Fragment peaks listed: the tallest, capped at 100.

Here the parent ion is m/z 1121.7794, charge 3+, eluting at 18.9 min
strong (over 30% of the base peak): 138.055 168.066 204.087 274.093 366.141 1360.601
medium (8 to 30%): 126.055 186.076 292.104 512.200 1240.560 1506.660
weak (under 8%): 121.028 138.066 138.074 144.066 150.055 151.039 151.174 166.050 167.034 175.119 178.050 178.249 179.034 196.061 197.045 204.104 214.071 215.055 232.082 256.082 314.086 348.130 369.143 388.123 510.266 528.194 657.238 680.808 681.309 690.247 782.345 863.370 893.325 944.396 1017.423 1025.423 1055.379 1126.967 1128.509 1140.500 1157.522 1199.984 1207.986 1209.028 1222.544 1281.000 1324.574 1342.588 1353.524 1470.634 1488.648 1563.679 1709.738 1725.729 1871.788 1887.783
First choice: EEQFNSTFR carrying about 2206 Da of N-glycan of unsettled composition, 90%
Assignments: 138.055 (ox HexNAc fragment), 204.087 (ox HexNAc), 366.141 (ox HexHexNAc), 168.066 (ox HexNAc-2H2O), 274.093 (ox NeuAc-H2O), 1360.601 (Y1), 1506.660 (Y1+Fuc), 186.076 (ox HexNAc-H2O), 292.104 (ox NeuAc), 512.200 (ox HexHexNAcFuc), 1887.783 (Y4), 657.238 (ox HexHexNAcNeuAc), 528.194 (ox Hex2HexNAc), 144.066 (ox HexNAc fragment), 1563.679 (Y2), 1157.522 (Y0), 1725.729 (Y3), 1709.738 (Y2+Fuc), 175.119 (y1), 944.396 (Y4^2), 1025.423 (Y5^2), 863.370 (Y3^2), 369.143 (b3-H2O), 782.345 (Y2^2), 681.309 (Y1^2 isotope), 510.266 (y4), 680.808 (Y1^2)

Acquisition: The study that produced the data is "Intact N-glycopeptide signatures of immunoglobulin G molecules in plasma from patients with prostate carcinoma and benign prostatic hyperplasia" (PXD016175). Sampled organism(s): Homo sapiens. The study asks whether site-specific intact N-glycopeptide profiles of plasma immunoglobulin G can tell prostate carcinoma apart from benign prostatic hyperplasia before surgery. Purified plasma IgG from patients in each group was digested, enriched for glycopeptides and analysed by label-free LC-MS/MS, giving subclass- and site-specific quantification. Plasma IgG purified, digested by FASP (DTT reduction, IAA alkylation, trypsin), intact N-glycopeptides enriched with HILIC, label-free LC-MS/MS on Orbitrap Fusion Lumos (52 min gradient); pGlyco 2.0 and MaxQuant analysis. Experimental condition: material: blood plasma, purified IgG; clinical group: prostate carcinoma; extract: HILIC N-glycopeptide enrichment. Cleavage enzyme: trypsin. The fragmentation method was HCD, and the measurements were made on Orbitrap Fusion Lumos.